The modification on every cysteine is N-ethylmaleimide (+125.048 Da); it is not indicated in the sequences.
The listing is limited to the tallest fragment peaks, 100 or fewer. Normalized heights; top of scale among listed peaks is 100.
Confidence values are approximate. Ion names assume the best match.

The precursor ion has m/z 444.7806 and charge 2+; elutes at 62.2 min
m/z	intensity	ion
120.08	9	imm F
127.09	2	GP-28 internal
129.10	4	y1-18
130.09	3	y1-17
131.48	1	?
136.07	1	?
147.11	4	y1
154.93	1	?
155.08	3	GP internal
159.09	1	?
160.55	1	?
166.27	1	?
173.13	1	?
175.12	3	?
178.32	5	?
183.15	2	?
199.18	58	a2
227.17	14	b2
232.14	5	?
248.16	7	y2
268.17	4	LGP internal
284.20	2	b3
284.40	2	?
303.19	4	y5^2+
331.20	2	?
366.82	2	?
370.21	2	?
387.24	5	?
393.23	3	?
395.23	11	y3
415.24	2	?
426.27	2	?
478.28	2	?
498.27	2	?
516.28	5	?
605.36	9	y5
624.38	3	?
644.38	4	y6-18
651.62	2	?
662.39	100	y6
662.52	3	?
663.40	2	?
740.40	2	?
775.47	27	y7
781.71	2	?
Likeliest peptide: LLGPIFTK, 0.99
PTMs: none
Formula: C44H73N9O10
Error: -1.6 ppm
Explained intensity: 80%
Measured neutral mass: 887.547 Da
Residues the ladder does not order: P4-I5

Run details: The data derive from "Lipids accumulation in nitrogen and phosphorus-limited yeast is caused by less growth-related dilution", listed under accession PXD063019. The study's record names Yarrowia lipolytica and Rhodotorula toruloides. Sample conditions: strain: IFO0880; material: cells; method: label-free data-dependent acquisition, Orbitrap Fusion Lumos. For digestion, trypsin was used. Fragmentation by HCD.